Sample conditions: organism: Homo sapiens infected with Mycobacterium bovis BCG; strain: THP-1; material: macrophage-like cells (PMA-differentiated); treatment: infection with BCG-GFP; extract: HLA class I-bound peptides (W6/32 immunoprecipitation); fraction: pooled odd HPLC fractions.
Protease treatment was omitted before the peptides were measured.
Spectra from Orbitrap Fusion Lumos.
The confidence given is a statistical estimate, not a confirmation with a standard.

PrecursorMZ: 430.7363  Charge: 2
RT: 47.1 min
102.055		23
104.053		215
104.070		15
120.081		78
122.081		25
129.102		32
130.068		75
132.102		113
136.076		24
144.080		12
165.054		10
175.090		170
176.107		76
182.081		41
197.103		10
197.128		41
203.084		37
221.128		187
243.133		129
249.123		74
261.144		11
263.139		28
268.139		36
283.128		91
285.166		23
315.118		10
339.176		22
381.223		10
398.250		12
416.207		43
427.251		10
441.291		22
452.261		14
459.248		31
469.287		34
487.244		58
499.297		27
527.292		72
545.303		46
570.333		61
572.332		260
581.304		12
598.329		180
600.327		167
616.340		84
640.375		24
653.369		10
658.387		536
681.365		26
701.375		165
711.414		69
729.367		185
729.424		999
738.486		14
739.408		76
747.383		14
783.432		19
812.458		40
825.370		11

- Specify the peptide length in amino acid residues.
  It contains 8 residues.

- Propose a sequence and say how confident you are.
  {"MAGRALEL": "99%"}

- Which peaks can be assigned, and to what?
  102.055	immonium E
104.053	immonium M
132.102	y1
175.090	a2
203.084	b2
243.133	y2-H2O
261.144	y2
285.166	int. AGR
398.250	int. GRAL
416.207	b4
427.251	y4-H2O
459.248	a5
487.244	b5
572.332	a6
600.327	b6
640.375	y6-H2O
658.387	y6
701.375	a7
711.414	y7-H2O
729.367	b7
729.424	y7

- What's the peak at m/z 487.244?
  Ion: b5. m/z: 487.244. Corresponds to the first 5 residues (MAGRA), charge 1+.